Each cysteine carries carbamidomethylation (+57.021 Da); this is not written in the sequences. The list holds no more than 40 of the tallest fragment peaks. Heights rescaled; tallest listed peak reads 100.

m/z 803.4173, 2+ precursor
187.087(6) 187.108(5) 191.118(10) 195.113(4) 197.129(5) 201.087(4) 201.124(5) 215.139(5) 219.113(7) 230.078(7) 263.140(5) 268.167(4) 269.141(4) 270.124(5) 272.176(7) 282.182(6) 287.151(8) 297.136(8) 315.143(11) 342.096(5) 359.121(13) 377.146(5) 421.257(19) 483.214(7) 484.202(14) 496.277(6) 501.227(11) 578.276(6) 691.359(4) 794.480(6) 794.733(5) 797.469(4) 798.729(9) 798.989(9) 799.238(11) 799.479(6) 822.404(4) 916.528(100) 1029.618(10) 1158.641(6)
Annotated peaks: y3+ 421.257, y8+ 916.528, y9+ 1029.618, b2+ 219.113, b3-H2O+ 315.143, a2+ 191.118, int. ND 230.078, int. IPA 282.182, int. NDE 359.121, int. FND 377.146, int. PAIVD 496.277
Candidate: AFNDEIPAIVDVFR (prob. 85%); or something unlisted (prob. 15%)
Modifications: none | Calculated mass: 1604.8199 Da | Mass error: +0.1 ppm | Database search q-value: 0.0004 | Neutral mass: 1604.820 Da

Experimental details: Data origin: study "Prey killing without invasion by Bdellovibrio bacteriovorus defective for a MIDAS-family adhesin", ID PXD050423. The proteins had been digested by trypsin. The peptide ions were fragmented by HCD; the mass spectrometer was Q Exactive.